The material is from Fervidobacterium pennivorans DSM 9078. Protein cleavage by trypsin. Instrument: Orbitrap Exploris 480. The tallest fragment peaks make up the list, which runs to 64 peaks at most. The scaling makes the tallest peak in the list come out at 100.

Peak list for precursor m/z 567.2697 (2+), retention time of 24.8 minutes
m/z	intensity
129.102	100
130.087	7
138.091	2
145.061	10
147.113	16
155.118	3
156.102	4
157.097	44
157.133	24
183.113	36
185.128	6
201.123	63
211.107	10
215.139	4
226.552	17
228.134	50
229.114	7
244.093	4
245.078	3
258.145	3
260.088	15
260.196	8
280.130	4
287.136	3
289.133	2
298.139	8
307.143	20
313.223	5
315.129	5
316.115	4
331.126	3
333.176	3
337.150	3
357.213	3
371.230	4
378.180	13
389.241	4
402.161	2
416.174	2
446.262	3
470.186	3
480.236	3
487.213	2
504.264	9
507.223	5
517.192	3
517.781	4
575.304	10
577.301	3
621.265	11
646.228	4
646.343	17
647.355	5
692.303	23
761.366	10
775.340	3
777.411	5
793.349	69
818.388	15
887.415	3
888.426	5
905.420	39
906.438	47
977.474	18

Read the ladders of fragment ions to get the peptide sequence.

Taking the precursor at m/z 567.2697 with its charge of 2+, we get a neutral mass of 1132.525 Da.

y series (read from the C-terminus; start 19.018, water plus a proton):
y1 147.113: +128.095 = K
y2 260.196: +113.083 = L/I
y3 389.241: +129.045 = E
y4 504.264: +115.023 = D
y5 575.304: +71.040 = A
y6 646.343: +71.039 = A
y7 761.366: +115.023 = D
y8 818.388: +57.022 = G
y9 905.420: +87.032 = S
Beyond the last y ion, up to the whole peptide (MH+): 228.11 = a mass that would fit D + L/I, or E + V, or M + P

Reading, N- to C-terminus: [gap 228.11]SGDAADELK (unresolved stretches are given as masses). Each L may be isoleucine.

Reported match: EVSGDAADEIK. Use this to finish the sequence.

EV weighs 228.111, for the gap of 228.11.
Calculated mass 1132.525 Da; observed 1132.525 Da.

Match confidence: very high, 99%
Fragment matches:
y1-H2O 129.102
y1-NH3 130.087
y1 147.113
a2 201.123
b2-H2O 211.107
b2 229.114
internal-GDA 244.093
internal-SGD 260.088
y2 260.196
b3-H2O 298.139
internal-GDAA 315.129
internal-ADE 316.115
internal-SGDA 331.126
y3-H2O 371.230
y3 389.241
b5-H2O 470.186
y4 504.264
y5 575.304
y6 646.343
y7 761.366
y8 818.388
y9-H2O 887.415
y9 905.420